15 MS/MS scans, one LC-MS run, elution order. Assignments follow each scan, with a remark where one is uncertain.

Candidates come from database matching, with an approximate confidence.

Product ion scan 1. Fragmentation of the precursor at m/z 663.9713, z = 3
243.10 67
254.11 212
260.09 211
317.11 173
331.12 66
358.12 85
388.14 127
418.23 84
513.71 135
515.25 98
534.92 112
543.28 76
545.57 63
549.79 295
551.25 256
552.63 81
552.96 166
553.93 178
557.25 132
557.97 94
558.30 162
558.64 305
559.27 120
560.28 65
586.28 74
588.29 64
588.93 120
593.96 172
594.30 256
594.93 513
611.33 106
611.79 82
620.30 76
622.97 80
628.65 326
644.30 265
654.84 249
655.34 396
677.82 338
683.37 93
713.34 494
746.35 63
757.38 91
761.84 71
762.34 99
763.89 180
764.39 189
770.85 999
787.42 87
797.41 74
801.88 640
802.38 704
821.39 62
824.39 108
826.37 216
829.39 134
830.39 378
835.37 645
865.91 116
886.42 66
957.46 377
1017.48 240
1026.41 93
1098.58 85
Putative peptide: [+57.0215]-SDGAPASDSKPGSSEAAPSSK
Match probability: 0.30
Other possibilities: none found
Precursor neutral mass: 1988.892 Da
Annotation: 418.23 [y4], 1017.48 [y11], 801.88 [y17 2+], 865.91 [y19 2+ +GA], 260.09 [b2 +[+57.0215]-SD], 317.11 [b3 +G], 388.14 [b4 +A], 835.37 [b18 2+], 826.37 [b18-H2O 2+], 802.38 [y17 2+ isotope]

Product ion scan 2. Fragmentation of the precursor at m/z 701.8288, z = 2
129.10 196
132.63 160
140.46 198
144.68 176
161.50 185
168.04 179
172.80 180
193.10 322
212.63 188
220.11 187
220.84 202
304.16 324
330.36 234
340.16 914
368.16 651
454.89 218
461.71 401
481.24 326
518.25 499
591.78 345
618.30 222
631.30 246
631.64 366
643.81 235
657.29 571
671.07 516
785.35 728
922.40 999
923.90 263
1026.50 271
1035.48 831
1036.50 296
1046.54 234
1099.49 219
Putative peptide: [+57.0215]-YFLHQSHEER
Match probability: 0.85
Other possibilities: none found
Backbone bonds with an ion: 6 of 9 | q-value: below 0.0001 | Precursor neutral mass: 1401.643 Da
Annotation: 304.16 [y2 +ER], 657.29 [y5 +SHE], 785.35 [y6 +Q], 922.40 [y7 +H], 461.71 [y7 2+], 1035.48 [y8 +L], 518.25 [y8 2+], 591.78 [y9 2+ +F], 368.16 [b2 +[+57.0215]-YF], 481.24 [b3 +L], 618.30 [b4 +H], 1099.49 [b8], 193.10 [a1], 340.16 [a2]

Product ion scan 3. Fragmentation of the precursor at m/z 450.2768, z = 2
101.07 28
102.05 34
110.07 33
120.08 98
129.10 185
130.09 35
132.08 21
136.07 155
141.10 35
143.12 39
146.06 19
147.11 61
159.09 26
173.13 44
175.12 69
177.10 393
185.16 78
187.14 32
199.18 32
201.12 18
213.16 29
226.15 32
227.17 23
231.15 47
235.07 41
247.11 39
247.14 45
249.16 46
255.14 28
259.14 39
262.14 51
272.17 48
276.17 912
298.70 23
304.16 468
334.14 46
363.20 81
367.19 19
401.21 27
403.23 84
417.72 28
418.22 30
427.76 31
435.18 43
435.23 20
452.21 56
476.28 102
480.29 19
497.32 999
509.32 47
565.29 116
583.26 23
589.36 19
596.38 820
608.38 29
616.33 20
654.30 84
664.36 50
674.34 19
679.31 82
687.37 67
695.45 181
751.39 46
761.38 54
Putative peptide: [+57.0215]-FVVPKPR
Match probability: 0.80
Other possibilities: none found
Precursor neutral mass: 898.539 Da
Annotation: 175.12 [y1 +R], 272.17 [y2 +P], 497.32 [y4 +PK], 249.16 [y4 2+], 596.38 [y5 +V], 298.70 [y5 2+], 695.45 [y6 +V], 304.16 [b2 +[+57.0215]-FV], 403.23 [b3 +V], 255.14 [y2-NH3], 480.29 [y4-NH3], 177.10 [a1], 276.17 [a2], 226.15 [internal PK], 120.08 [imm F]

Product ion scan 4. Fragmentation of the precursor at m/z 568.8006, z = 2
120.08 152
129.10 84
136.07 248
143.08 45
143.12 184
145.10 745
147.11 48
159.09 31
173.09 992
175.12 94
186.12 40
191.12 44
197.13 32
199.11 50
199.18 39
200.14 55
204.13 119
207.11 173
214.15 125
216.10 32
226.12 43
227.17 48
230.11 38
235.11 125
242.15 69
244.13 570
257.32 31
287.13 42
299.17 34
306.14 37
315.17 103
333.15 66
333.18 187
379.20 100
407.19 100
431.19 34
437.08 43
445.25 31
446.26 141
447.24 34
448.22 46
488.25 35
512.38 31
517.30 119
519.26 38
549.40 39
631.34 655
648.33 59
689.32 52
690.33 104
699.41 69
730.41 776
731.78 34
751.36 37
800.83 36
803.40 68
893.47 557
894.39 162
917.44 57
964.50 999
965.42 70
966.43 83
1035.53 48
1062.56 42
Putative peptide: TAAYVNAIE[+57.0215]K
Match probability: 0.70
Other possibilities: none found
Precursor neutral mass: 1135.587 Da
Annotation: 147.11 [y1 +K], 333.18 [y2 +E[+57.0215]], 446.26 [y3 +I], 517.30 [y4 +A], 631.34 [y5 +N], 730.41 [y6 +V], 893.47 [y7 +Y], 447.24 [y7 2+], 964.50 [y8 +A], 1035.53 [y9 +A], 173.09 [b2 +TA], 244.13 [b3 +A], 407.19 [b4 +Y], 129.10 [y1-H2O], 315.17 [y2-H2O], 226.12 [b3-H2O], 488.25 [b5-H2O], 145.10 [a2], 379.20 [a4], 143.08 [internal AA], 207.11 [internal AY-CO], 235.11 [internal AY], 299.17 [internal NAI], 306.14 [internal AAY], 448.22 [internal AYVN], 136.07 [imm Y]

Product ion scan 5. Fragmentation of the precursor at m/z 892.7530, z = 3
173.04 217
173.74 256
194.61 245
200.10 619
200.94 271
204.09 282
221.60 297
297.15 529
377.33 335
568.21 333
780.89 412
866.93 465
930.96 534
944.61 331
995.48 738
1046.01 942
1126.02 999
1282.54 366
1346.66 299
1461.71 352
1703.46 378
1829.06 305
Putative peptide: EPAQC[+57.0215]TEQATVDTNSLQN[+0.9840]GDKLQK
Match probability: 0.60
Other possibilities: EPAQC[+57.0215]TEQATVDTN[+0.9840]SLQNGDKLQK - 0.15; EPAQC[+57.0215]TEQATVDTNSLQ[+0.9840]NGDKLQK - 0.05
The site of the modification is ambiguous.
Precursor neutral mass: 2675.237 Da
Annotation under the best match: 1461.71 [y13], 780.89 [y14 2+ +V], 866.93 [y16 2+ +AT], 930.96 [y17 2+ +Q], 995.48 [y18 2+ +E], 1046.01 [y19 2+ +T], 1126.02 [y20 2+ +C[+57.0215]], 568.21 [b5-H2O], 200.10 [internal AQ], 297.15 [internal PAQ]

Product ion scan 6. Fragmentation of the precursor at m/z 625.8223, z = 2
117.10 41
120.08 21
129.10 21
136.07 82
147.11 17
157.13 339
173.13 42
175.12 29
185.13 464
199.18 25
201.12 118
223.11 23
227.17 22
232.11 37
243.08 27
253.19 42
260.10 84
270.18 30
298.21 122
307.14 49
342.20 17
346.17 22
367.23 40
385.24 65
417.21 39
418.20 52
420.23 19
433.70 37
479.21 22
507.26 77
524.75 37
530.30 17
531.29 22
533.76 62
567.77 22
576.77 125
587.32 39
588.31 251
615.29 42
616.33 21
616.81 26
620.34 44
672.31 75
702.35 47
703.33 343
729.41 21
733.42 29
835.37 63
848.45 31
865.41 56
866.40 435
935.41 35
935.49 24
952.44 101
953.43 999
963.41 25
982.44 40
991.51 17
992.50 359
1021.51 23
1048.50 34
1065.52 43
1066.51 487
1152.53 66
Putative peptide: ALLSYDGLNQ[+0.9840]R
Match probability: 0.65
Other possibilities: ALLSYDGLN[+0.9840]QR - 0.30
The site of the modification is ambiguous.
Precursor neutral mass: 1249.630 Da
Annotation under the best match: 175.12 [y1 +R], 418.20 [y3 +NQ[+0.9840]], 531.29 [y4 +L], 588.31 [y5 +G], 703.33 [y6 +D], 866.40 [y7 +Y], 433.70 [y7 2+], 953.43 [y8 +S], 1066.51 [y9 +L], 533.76 [y9 2+], 185.13 [b2 +AL], 298.21 [b3 +L], 385.24 [b4 +S], 935.41 [y8-H2O], 1048.50 [y9-H2O], 524.75 [y9-H2O 2+], 367.23 [b4-H2O], 530.30 [b5-H2O], 702.35 [b7-H2O], 157.13 [a2], 616.81 [prec-H2O 2+], 173.13 [internal LS-CO], 199.18 [internal LL-CO], 201.12 [internal LS], 227.17 [internal LL], 479.21 [internal LSYD], 136.07 [imm Y]

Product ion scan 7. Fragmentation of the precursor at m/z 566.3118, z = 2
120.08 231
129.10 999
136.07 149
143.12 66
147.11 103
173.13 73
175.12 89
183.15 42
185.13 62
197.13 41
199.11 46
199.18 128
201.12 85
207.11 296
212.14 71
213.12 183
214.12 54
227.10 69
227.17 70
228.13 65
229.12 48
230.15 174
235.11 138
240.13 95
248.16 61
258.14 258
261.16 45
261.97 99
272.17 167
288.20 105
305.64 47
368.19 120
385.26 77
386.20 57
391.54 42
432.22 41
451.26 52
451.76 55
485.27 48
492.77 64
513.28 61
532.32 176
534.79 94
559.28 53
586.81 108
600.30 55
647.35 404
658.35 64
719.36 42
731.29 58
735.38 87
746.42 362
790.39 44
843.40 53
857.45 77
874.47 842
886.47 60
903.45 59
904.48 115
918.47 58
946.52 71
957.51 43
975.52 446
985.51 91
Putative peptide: [+57.0215]-VTQVDFLPR
Match probability: 0.85
Other possibilities: none found
Backbone bonds with an ion: 8 of 8 | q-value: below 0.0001 | Precursor neutral mass: 1130.609 Da
Annotation: 175.12 [y1 +R], 272.17 [y2 +P], 385.26 [y3 +L], 532.32 [y4 +F], 647.35 [y5 +D], 746.42 [y6 +V], 874.47 [y7 +Q], 975.52 [y8 +T], 258.14 [b2 +[+57.0215]-VT], 386.20 [b3 +Q], 485.27 [b4 +V], 600.30 [b5 +D], 957.51 [b8 +FLP], 857.45 [y7-NH3], 240.13 [b2-H2O], 368.19 [b3-H2O], 129.10 [a1], 230.15 [a2], 228.13 [internal QV], 261.16 [internal FL], 120.08 [imm F]

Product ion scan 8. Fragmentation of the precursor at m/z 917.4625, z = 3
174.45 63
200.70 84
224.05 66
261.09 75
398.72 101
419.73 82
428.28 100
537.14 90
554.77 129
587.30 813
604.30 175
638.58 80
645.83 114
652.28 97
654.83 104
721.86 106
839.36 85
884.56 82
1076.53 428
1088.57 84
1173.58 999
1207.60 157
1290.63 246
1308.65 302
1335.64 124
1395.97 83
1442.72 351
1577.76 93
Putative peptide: not identified
Precursor neutral mass: 2749.366 Da

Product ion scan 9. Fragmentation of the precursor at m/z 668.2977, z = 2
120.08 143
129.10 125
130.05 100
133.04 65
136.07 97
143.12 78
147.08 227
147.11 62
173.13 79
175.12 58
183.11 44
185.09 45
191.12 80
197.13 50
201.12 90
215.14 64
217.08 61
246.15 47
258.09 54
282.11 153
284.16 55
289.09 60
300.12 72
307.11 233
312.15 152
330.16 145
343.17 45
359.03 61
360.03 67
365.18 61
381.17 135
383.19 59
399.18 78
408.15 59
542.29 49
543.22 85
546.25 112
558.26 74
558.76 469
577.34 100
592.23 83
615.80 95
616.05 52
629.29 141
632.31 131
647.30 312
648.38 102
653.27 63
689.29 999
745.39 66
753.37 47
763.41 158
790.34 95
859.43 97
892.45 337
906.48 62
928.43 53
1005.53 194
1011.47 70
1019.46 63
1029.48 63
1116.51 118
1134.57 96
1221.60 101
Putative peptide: DPSVFTPPSTC[+57.0215]Q
Match probability: 0.99
Other possibilities: none found
Backbone bonds with an ion: 8 of 11 | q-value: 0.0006 | Precursor neutral mass: 1334.581 Da | Specificity: one end was not made by the enzyme
Annotation: 147.08 [y1 +Q], 307.11 [y2 +C[+57.0215]], 408.15 [y3 +T], 592.23 [y5 +PS], 689.29 [y6 +P], 790.34 [y7 +T], 300.12 [b3 +DPS], 399.18 [b4 +V], 546.25 [b5 +F], 647.30 [b6 +T], 928.43 [b9 +PPS], 1029.48 [b10 +T], 130.05 [y1-NH3], 289.09 [y2-H2O], 282.11 [b3-H2O], 381.17 [b4-H2O], 629.29 [b6-H2O], 1011.47 [b10-H2O], 185.09 [a2], 284.16 [internal PSV], 383.19 [internal TPPS], 543.22 [internal PPSTC[+57.0215]], 120.08 [imm F], 133.04 [imm C(cam)]

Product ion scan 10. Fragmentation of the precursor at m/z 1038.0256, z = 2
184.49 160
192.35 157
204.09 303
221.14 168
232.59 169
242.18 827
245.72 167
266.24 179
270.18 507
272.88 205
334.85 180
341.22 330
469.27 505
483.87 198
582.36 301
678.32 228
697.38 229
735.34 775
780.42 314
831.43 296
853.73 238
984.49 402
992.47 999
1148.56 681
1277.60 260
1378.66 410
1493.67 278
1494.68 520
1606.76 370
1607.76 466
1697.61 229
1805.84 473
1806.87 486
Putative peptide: [+57.0215]-LVAQLDTEGVGSLGPGYEGR
Match probability: 0.70
Other possibilities: none found
Precursor neutral mass: 2074.037 Da
Annotation: 678.32 [y6], 735.34 [y7 +G], 992.47 [y10 +GSL], 1148.56 [y12 +GV], 1277.60 [y13 +E], 1378.66 [y14 +T], 1493.67 [y15 +D], 1606.76 [y16 +L], 1805.84 [y18 +AQ], 270.18 [b2 +[+57.0215]-LV], 341.22 [b3 +A], 469.27 [b4 +Q], 582.36 [b5 +L], 697.38 [b6 +D], 984.49 [b9 +TEG], 780.42 [b7-H2O], 242.18 [a2], 1607.76 [y16 isotope]

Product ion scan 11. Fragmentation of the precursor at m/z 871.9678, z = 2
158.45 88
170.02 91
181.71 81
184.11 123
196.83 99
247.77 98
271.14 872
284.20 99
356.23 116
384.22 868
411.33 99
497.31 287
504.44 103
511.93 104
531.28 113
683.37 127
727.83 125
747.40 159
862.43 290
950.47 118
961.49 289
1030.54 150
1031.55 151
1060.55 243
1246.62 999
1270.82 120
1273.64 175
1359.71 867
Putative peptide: [+57.0215]-VNIIGEVVDQGSTNLK
Match probability: 0.40
Other possibilities: none found
Precursor neutral mass: 1741.921 Da
Annotation: 747.40 [y7], 862.43 [y8 +D], 961.49 [y9 +V], 1246.62 [y12 +GEV], 1359.71 [y13 +I], 271.14 [b2 +[+57.0215]-VN], 384.22 [b3 +I], 497.31 [b4 +I], 683.37 [b6 +GE], 356.23 [a3], 284.20 [internal IIG]

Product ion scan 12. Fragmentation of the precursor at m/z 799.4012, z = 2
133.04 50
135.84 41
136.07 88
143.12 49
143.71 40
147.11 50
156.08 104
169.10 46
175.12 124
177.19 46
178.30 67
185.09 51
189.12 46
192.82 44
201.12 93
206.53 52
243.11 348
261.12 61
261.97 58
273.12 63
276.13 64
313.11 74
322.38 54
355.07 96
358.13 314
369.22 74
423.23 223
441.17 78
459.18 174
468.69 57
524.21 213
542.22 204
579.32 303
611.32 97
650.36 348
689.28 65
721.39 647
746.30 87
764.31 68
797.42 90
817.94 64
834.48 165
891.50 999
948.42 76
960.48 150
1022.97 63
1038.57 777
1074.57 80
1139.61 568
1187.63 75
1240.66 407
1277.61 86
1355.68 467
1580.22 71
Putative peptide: [+57.0215]-ANDTTFGLAAGVFTR
Match probability: 0.70
Other possibilities: none found
Precursor neutral mass: 1596.788 Da
Annotation: 175.12 [y1 +R], 423.23 [y3 +FT], 579.32 [y5 +GV], 650.36 [y6 +A], 721.39 [y7 +A], 834.48 [y8 +L], 891.50 [y9 +G], 1038.57 [y10 +F], 1139.61 [y11 +T], 1240.66 [y12 +T], 1355.68 [y13 +D], 243.11 [b2 +[+57.0215]-AN], 358.13 [b3 +D], 459.18 [b4 +T], 764.31 [b7 +TFG], 441.17 [b4-H2O], 542.22 [b5-H2O], 689.28 [b6-H2O], 746.30 [b7-H2O]

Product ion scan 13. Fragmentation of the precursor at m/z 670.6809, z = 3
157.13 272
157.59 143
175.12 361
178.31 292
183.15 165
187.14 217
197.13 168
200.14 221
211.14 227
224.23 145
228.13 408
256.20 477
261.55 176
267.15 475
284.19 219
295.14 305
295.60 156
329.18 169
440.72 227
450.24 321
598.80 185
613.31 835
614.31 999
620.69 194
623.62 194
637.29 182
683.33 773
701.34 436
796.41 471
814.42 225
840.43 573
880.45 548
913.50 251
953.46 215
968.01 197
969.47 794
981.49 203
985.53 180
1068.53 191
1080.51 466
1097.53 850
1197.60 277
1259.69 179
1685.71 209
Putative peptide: [+57.0215]-ILSNESLVQENLYFQR
Match probability: 0.65
Other possibilities: none found
Precursor neutral mass: 2009.021 Da
Annotation: 175.12 [y1 +R], 450.24 [y3 +FQ], 613.31 [y4 +Y], 840.43 [y6 +NL], 969.47 [y7 +E], 1097.53 [y8 +Q], 598.80 [y9 2+ +V], 284.19 [b2 +[+57.0215]-IL], 614.31 [b5 +SNE], 701.34 [b6 +S], 814.42 [b7 +L], 913.50 [b8 +V], 1080.51 [y8-NH3], 683.33 [b6-H2O], 796.41 [b7-H2O], 256.20 [a2], 200.14 [internal VQ-CO], 228.13 [internal VQ]

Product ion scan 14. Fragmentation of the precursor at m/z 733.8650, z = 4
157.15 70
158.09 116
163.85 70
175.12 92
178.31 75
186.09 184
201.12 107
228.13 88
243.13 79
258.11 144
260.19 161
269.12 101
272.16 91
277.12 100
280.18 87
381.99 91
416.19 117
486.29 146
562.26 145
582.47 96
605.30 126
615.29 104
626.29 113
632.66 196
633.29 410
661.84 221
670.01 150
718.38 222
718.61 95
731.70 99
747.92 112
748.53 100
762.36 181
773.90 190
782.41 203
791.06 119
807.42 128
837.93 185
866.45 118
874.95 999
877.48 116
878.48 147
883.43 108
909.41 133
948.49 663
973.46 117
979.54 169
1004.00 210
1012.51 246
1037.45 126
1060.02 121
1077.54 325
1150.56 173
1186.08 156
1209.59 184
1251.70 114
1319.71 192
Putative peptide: [+57.0215]-AGTFQAFEQFGQQLLAHGHYASPEIK
Match probability: 0.75
Other possibilities: none found
Precursor neutral mass: 2931.431 Da
Annotation: 260.19 [y2 +IK], 486.29 [y4 +PE], 807.42 [y7 +YAS], 1209.59 [y11], 605.30 [y11 2+], 661.84 [y12 2+ +L], 718.38 [y13 2+ +L], 782.41 [y14 2+ +Q], 874.95 [y16 2+ +GQ], 948.49 [y17 2+ +F], 632.66 [y17 3+], 1012.51 [y18 2+ +Q], 1150.56 [y20 2+ +FE], 1186.08 [y21 2+ +A], 791.06 [y21 3+], 186.09 [b2 +[+57.0215]-AG], 562.26 [b5 +TFQ], 633.29 [b6 +A], 909.41 [b8 +FE], 1037.45 [b9 +Q], 773.90 [y14-NH3 2+], 837.93 [y15-NH3 2+], 1004.00 [y18-NH3 2+], 269.12 [b3-H2O], 416.19 [b4-H2O], 615.29 [b6-H2O], 762.36 [b7-H2O], 158.09 [a2], 243.13 [internal EI], 258.11 [internal EQ], 277.12 [internal FE]

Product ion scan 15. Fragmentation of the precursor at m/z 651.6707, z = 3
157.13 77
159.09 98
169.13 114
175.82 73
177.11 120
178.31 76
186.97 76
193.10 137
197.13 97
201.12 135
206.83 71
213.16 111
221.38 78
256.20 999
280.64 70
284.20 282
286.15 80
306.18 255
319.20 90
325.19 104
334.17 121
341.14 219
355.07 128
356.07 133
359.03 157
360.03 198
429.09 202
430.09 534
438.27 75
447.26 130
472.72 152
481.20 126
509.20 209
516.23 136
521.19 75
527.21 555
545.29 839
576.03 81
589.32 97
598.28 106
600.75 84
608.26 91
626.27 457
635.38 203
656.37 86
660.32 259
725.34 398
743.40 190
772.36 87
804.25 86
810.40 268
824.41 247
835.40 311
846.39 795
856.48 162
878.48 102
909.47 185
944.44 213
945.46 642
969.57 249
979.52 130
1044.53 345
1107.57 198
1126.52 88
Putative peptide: [+57.0215]-IIPGADADVVVWDPEATK
Match probability: 0.70
Other possibilities: none found
Precursor neutral mass: 1951.990 Da
Annotation: 319.20 [y3 +ATK], 545.29 [y5 +PE], 660.32 [y6 +D], 846.39 [y7 +W], 945.46 [y8 +V], 1044.53 [y9 +V], 835.40 [y16 2+], 284.20 [b2 +[+57.0215]-II], 438.27 [b4 +PG], 810.40 [b8], 909.47 [b9 +V], 256.20 [a2], 341.14 [internal PGAD], 527.21 [internal PGADAD], 159.09 [imm W]

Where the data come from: Sample from Homo sapiens. The peptides come from proteins digested with trypsin. Note that the data were acquired on Orbitrap Fusion Lumos with HCD fragmentation.